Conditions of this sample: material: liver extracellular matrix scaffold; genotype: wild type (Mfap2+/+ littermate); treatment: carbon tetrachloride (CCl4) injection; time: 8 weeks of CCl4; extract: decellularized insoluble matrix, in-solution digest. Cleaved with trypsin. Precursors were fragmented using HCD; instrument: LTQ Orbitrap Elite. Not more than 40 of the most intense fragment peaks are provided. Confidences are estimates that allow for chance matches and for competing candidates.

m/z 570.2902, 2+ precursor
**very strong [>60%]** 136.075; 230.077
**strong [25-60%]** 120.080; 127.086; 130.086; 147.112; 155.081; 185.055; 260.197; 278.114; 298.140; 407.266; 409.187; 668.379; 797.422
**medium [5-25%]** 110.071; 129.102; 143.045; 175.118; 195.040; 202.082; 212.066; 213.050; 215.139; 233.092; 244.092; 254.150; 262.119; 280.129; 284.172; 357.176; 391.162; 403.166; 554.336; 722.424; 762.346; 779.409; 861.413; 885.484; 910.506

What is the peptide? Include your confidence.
{"DNLENFFIK": 0.99}

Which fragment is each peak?
120.080: Imm-F
129.102: y1-H2O
130.086: y1-NH3
147.112: y1
202.082: a2
212.066: b2-H2O
213.050: b2-NH3
230.077: b2
244.092: internal-EN
260.197: y2
262.119: internal-NF
357.176: internal-NLE
391.162: internal-ENF
407.266: y3
409.187: internal-NFF
554.336: y4
668.379: y5
779.409: y6-H2O
797.422: y6
910.506: y7

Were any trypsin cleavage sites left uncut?
Zero missed sites.

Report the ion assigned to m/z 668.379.
Ion: y5. m/z: 668.379. Corresponds to the last 5 residues (NFFIK), charge 1+.

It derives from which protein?
UDP-glucuronosyltransferase 2B17 (Ugt2b17, P17717), residues 84 to 92 (not unique: other genes encoding it, 2).

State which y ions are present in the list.
y1, y2, y3, y4, y5, y6 and y7.